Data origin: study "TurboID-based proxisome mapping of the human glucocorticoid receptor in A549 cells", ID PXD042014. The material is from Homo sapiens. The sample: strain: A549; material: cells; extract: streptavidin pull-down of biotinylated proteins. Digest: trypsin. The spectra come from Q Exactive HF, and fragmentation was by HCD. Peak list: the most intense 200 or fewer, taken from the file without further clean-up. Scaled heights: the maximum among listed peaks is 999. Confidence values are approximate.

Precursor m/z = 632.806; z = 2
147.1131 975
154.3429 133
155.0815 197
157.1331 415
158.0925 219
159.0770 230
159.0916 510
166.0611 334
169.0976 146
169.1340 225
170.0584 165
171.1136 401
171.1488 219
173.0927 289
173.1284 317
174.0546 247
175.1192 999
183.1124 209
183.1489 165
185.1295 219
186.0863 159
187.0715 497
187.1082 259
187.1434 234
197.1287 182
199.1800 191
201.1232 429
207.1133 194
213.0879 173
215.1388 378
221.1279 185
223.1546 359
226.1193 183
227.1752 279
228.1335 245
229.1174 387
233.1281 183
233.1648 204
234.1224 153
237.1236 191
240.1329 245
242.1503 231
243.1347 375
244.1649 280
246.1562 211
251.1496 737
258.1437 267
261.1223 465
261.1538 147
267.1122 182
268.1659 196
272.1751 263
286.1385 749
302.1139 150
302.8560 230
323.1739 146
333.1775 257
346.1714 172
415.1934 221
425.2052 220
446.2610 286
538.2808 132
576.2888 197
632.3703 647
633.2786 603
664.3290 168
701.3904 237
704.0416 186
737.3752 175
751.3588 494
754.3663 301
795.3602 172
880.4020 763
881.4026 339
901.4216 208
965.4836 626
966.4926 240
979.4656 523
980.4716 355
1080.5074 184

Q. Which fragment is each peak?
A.
ion	m/z
y1	147.1131
y3	333.1775
y4	446.2610
y5	664.3290
y6	751.3588
y7	880.4020
y8	979.4656
b2	187.0715
b3	286.1385
a2	159.0770
a3	258.1437
imm W	159.0916
y7 isotope	881.4026
y8 isotope	980.4716

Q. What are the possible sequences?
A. ADVVESW[Dioxidation]IGEK (prob. 90%)

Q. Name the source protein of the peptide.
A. Spectrin alpha chain, non-erythrocytic 1 (SPTAN1, Q13813), residues 1985 to 1995.